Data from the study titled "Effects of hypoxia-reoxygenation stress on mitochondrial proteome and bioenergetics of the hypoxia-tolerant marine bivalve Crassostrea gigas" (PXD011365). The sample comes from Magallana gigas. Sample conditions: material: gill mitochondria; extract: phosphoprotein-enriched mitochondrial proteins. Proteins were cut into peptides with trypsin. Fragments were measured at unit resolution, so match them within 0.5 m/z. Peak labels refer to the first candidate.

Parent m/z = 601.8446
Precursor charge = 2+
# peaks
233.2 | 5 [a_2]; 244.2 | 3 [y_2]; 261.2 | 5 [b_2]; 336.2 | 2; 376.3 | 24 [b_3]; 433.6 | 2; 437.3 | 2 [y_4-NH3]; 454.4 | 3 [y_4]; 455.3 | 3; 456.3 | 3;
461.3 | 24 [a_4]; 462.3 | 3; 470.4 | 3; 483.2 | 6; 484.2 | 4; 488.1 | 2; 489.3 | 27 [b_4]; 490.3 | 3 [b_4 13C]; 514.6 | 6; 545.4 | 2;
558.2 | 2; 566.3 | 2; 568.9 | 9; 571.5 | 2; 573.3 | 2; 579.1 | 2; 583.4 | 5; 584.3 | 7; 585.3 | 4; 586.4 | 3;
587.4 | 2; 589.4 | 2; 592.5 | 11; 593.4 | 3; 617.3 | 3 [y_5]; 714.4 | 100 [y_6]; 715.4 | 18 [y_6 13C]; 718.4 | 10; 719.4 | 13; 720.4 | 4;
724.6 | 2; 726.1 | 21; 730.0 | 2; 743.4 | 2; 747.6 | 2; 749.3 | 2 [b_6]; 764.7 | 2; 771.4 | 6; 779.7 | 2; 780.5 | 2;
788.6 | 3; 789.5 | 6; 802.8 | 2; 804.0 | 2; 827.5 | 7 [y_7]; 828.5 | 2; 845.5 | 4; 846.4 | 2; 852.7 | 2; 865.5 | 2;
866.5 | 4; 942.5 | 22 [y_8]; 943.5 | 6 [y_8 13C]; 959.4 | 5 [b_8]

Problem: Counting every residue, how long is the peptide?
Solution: Peptide length = 10 residues.

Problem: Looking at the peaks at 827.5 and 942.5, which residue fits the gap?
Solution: Between the peaks lies a gap of 115.0, matching aspartate (D), for which the residue mass is 115.0.

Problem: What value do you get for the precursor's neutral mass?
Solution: That works out to 1201.675 Da: (m/z − 1.00728) × 2.

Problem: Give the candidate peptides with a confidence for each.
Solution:
1. LFDIPYPLPK 99%

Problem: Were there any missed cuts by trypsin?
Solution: None were missed.

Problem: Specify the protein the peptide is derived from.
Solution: Aminopeptidase (A0A8W8I7V6), residues 341 to 350 (shared; other genes: 1).

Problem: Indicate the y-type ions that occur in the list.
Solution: y2, y4, y5, y6, y7 and y8.